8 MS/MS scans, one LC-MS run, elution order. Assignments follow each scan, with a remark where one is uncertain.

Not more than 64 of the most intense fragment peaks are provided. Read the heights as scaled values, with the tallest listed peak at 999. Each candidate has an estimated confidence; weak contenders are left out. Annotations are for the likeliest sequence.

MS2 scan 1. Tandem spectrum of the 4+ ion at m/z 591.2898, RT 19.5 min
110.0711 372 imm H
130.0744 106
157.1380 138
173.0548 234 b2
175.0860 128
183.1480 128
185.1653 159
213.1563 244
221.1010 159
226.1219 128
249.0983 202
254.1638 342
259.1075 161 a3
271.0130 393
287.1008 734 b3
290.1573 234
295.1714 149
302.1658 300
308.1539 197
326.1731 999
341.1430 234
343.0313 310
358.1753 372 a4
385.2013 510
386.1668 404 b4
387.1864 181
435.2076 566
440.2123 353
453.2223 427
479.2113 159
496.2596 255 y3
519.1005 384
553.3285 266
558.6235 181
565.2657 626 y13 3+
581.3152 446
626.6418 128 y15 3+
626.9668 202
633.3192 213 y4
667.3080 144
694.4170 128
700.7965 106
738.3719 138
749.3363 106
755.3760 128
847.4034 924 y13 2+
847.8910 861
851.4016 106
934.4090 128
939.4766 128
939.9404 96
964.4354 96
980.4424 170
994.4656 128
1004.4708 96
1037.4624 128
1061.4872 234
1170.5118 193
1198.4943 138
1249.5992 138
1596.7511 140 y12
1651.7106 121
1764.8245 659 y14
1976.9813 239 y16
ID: DGNVVLAPSNPRDEHQHW(ox)FK
Certainty: 0.30
Other possibilities: other (prob. 0.70)

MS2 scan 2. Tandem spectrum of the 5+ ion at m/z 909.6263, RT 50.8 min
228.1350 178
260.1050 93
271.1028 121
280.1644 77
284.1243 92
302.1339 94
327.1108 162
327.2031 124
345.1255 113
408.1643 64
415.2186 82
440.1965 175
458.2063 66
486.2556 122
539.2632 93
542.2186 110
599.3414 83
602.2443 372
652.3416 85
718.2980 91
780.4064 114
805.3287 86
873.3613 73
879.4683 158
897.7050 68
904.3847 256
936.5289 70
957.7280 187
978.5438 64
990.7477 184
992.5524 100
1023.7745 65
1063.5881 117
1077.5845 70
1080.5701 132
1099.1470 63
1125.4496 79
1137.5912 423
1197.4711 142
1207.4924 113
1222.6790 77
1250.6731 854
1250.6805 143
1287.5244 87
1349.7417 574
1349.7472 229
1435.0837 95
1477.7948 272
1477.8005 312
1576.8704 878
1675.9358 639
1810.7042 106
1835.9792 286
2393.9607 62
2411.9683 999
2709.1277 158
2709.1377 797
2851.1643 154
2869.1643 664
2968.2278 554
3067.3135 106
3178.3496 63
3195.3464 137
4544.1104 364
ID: unidentified

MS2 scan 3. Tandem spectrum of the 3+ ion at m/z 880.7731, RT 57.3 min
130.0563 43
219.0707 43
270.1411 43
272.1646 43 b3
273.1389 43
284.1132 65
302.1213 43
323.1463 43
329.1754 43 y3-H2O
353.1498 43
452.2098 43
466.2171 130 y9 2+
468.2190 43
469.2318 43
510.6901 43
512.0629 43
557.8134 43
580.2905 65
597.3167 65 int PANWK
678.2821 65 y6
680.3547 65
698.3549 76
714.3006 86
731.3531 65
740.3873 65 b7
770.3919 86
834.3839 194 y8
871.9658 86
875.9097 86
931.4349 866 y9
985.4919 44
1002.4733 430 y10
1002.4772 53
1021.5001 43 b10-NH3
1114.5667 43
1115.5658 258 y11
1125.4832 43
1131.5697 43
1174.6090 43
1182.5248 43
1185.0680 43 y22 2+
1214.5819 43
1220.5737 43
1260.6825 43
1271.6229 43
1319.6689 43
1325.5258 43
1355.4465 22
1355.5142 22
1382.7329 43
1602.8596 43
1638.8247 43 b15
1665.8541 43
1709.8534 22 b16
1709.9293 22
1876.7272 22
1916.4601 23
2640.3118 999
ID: VATPANWKP(ox)GEC(cam)VVIAPGVSDEEAK
Certainty: 0.20
Other possibilities: VATPANW(ox)KPGEC(cam)VVIAPGVSDEEAK (prob. 0.15); other (prob. 0.65)
The site of the modification is ambiguous.

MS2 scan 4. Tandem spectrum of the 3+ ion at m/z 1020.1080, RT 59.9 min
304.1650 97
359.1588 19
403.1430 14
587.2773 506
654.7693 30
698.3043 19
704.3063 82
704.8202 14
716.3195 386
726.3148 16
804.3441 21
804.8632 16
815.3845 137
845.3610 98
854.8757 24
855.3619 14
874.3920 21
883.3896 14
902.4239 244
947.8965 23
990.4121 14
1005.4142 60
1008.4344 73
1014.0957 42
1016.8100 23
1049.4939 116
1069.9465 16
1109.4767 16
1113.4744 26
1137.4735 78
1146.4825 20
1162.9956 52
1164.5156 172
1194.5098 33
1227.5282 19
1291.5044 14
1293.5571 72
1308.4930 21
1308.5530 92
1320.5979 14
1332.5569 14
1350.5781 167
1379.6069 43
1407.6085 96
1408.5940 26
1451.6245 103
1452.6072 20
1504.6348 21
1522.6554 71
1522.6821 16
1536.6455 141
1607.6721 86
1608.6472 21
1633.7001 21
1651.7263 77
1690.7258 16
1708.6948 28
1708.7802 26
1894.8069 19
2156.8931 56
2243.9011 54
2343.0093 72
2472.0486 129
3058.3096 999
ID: no peptide assigned

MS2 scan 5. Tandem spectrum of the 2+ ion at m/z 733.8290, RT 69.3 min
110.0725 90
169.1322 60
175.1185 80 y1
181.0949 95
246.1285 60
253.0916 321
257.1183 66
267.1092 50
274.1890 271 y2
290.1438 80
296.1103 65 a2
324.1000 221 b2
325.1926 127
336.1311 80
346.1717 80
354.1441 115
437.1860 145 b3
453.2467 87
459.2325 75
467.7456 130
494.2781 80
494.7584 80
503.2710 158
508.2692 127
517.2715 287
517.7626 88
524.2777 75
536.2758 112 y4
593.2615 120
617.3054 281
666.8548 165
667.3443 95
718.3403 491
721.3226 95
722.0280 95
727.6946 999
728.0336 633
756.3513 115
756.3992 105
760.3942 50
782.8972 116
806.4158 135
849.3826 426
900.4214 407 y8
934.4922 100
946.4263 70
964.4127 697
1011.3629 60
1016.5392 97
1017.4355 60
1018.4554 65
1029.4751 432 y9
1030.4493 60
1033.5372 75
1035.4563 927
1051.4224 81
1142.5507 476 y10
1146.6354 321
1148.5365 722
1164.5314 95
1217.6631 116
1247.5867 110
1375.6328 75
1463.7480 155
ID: YC(cam)LEGSGYFDVR selected as M+1
Certainty: 0.99
Calculated mass: 1464.6344 Da | Intensity explained: 18% | Bond coverage: 6 of 11

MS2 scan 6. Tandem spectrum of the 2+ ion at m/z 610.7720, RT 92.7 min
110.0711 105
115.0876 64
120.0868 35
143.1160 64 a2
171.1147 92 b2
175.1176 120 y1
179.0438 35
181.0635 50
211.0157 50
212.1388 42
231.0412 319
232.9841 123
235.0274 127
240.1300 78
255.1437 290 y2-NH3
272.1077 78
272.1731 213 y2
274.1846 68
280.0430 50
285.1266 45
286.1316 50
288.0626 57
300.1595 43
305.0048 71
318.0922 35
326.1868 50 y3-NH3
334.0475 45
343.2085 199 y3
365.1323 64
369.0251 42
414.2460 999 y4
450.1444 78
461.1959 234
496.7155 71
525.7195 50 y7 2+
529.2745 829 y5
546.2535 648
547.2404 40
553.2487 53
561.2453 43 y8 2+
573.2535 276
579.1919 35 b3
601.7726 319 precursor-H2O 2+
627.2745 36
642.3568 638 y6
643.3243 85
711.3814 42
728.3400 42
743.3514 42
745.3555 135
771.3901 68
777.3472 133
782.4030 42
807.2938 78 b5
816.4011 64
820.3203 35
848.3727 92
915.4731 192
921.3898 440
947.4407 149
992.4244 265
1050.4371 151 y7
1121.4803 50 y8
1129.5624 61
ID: VAC(gsh)LDAAPR
Certainty: 0.90
Calculated mass: 1219.5325 Da | Mass error: -2.5 ppm | Intensity explained: 46% | Bond coverage: 8 of 8

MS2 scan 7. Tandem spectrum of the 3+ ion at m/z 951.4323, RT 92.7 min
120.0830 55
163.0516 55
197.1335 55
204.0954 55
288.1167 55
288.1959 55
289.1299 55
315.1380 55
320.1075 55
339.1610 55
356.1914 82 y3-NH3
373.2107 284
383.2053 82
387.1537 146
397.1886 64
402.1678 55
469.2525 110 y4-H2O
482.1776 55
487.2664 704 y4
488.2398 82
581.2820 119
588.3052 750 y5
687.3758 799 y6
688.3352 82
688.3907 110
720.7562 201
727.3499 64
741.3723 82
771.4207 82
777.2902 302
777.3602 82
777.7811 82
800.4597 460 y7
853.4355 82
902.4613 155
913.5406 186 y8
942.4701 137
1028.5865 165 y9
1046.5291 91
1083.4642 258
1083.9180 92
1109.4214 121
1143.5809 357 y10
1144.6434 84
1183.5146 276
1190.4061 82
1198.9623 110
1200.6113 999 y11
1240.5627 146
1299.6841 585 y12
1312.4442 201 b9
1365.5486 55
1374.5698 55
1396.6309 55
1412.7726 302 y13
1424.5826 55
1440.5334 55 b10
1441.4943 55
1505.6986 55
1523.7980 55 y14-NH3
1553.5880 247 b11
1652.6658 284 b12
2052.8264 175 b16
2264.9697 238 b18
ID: MTEEC(gsh)GEQVQIVGDDLLVTNPTR
Certainty: 0.75
Other possibilities: other (prob. 0.25)

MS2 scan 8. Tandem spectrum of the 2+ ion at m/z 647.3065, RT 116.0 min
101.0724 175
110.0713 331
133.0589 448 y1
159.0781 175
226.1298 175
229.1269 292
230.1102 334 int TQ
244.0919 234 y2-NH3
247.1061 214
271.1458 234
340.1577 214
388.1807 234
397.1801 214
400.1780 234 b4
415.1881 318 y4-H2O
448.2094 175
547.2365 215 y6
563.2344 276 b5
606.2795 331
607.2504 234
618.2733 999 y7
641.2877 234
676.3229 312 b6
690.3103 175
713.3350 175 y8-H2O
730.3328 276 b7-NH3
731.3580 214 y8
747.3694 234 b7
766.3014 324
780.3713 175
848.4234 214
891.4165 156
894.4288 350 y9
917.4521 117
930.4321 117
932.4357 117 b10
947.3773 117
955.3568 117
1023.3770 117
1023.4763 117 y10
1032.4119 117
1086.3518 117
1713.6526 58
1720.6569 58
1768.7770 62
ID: GNVEYIAGGATQN
Certainty: 0.99
Calculated mass: 1292.5997 Da | Mass error: -1.0 ppm | Intensity explained: 48% | Bond coverage: 7 of 12

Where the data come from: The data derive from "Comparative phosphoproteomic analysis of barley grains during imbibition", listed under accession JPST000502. Sample details: organism: Hordeum vulgare; strain: Golden Promise; material: embryo; extract: phosphopeptide enrichment (HAMMOC, titania). Digest: trypsin. The instrument in this experiment was TripleTOF 5600.